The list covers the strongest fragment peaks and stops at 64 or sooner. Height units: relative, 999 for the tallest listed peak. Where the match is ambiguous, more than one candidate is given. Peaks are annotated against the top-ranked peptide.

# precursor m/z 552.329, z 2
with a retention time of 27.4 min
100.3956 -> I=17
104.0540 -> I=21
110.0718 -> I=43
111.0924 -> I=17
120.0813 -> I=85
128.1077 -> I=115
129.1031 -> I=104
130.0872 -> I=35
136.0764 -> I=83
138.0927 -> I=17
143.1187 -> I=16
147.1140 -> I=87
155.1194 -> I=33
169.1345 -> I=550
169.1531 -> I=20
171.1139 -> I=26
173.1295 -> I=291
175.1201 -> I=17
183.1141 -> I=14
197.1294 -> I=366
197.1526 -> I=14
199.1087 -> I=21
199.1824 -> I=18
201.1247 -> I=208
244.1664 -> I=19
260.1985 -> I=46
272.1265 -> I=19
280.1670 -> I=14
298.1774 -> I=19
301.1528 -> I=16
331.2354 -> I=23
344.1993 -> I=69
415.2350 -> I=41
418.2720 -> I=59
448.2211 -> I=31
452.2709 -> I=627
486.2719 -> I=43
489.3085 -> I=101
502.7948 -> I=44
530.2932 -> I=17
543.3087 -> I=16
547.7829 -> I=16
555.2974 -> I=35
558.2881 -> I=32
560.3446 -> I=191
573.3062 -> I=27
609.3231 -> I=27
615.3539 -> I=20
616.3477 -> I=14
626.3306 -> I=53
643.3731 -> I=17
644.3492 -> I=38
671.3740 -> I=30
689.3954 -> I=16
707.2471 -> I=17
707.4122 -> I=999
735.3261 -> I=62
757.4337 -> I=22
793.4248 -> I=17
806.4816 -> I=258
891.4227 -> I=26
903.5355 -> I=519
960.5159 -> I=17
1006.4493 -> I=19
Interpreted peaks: 147.11 is y1 +K; 260.20 is y2 +L; 331.24 is y3 +A; 418.27 is y4 +S; 489.31 is y5 +A; 560.34 is y6 +A; 707.41 is y7 +F; 806.48 is y8 +V; 903.54 is y9 +P; 452.27 is y9 2+; 502.79 is y10 2+ +T; 201.12 is b2 +VT; 298.18 is b3 +P; 615.35 is b6 +VFA; 129.10 is y1-H2O; 130.09 is y1-NH3; 689.40 is y7-H2O; 183.11 is b2-H2O; 280.17 is b3-H2O; 173.13 is a2; 169.13 is int PV-CO; 171.11 is int TP-CO; 197.13 is int PV; 199.11 is int TP; 301.15 is int AASA; 344.20 is int PVF; 415.24 is int PVFA; 486.27 is int PVFAA; 573.31 is int PVFAAS; 120.08 is imm F
Peptide: VTPVFAASALK [0.99]
Molecular formula: C52H86N12O14; Calculated monoisotopic mass: 1102.6386 Da; Intensity explained: 83%; Neutral mass: 1102.643 Da
Further peaks fit a co-eluting peptide: VDGVGWMEGR, charge 2, m/z 553.26; its peaks: 175.12 is y1; 272.13 is b3; 735.33 is y6; 891.42 is y8; 1006.45 is y9

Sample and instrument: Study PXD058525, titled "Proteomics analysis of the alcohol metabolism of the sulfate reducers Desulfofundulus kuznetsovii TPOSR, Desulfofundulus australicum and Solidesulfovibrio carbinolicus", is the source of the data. Recorded for this sample: material: cells; genotype: wild type; treatment: electron donor: methanol; dose: 20 mM; medium: sulfate basal medium with cobalt and vitamin B12; time: mid-exponential phase. Proteins were cut into peptides with trypsin. Measured on Orbitrap Exploris 480 (HCD).